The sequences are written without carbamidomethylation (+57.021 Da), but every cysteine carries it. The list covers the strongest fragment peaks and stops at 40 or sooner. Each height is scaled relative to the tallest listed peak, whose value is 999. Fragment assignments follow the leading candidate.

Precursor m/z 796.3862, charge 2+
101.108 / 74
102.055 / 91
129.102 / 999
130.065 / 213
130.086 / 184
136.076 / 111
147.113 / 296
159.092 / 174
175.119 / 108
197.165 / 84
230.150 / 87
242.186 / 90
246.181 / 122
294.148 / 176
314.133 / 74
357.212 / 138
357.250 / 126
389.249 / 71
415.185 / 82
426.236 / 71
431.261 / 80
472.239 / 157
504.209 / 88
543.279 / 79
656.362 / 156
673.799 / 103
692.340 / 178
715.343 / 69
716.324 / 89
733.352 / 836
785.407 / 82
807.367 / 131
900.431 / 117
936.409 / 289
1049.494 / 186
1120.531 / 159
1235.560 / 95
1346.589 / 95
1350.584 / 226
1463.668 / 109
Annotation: y(1)-H2O = 129.10, y(1) = 147.11, y(8) = 936.41, y(12) = 1350.58, y(9) = 1049.49, y(1)-NH3 = 130.09, y(6) = 692.34, y(10) = 1120.53, b(4) = 472.24, b(6) = 656.36, b(3) = 357.21, y(7) = 807.37, y(2) = 246.18, b(8) = 900.43, y(13) = 1463.67, b(12)(2+) = 673.80, b(12) = 1346.59, y(11) = 1235.56, imm. E = 102.06, b(2) = 242.19, int(LDDA) = 415.19, b(7) = 785.41, y(4) = 431.26, b(5) = 543.28, a(1) = 101.11
Plausible peptides:
* KLDDAIEDCTNAVK [99%]
Bond coverage: 11 of 13 | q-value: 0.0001 | Source protein: DnaJ homolog subfamily C member 7 (DNAJC7, Q99615) | Location: 309-322 | Species: Homo sapiens | Neutral mass: 1590.758 Da | Residues whose order the peaks leave open: C9-T10, N11-A12

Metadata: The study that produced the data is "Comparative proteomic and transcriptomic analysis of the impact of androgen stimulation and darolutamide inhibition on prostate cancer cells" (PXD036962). Species sampled: Homo sapiens. Conditions of this sample: strain: VCaP; material: prostate cancer cell line. Proteolytic enzyme: trypsin. MS/MS on Q Exactive Plus, fragmentation by HCD.